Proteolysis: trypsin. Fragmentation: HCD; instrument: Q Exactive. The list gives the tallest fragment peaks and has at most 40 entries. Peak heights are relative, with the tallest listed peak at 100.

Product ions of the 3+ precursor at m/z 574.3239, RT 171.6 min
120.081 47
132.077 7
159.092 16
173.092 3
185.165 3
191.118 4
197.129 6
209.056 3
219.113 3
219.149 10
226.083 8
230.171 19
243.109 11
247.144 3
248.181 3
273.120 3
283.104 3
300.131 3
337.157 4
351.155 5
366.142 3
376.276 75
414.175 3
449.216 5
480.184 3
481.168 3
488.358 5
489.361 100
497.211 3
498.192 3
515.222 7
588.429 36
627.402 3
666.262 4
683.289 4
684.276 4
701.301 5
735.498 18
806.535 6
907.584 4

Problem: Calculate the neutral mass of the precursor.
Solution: The neutral mass is 1719.950 Da, from (m/z − 1.00728) × 3.

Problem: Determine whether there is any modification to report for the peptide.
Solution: Yes, namely a TMT 6/10/11-plex tag on K13.

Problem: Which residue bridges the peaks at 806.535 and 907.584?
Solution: A residue mass of 101.048, that of threonine (T), matches the observed gap of 101.049.

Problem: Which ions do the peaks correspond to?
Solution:
- Imm-F, 120.081
- Imm-W, 159.092
- internal TA, 173.092
- internal AF-CO, 191.118
- internal AF, 219.113
- internal FV-CO, 219.149
- b2-NH3, 226.083
- whole tag, 230.171
- b2, 243.109
- internal FV, 247.144
- internal GNT, 273.120
- b3-NH3, 283.104
- b3, 300.131
- y1, 376.276
- b4, 414.175
- y2, 489.361
- b5-H2O, 497.211
- b5-NH3, 498.192
- b5, 515.222
- y3, 588.429
- b6-H2O, 683.289
- b6-NH3, 684.276
- b6, 701.301
- y4, 735.498
- y5, 806.535
- y6, 907.584

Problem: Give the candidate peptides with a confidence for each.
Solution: NQGNTWLTAFVLK(+229.16)
Confidence in the match: confident

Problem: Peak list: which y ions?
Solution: y1, y2, y3, y4, y5 and y6.

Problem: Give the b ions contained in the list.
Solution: b2, b3, b4, b5 and b6.

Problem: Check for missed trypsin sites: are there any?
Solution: Missed sites: 0.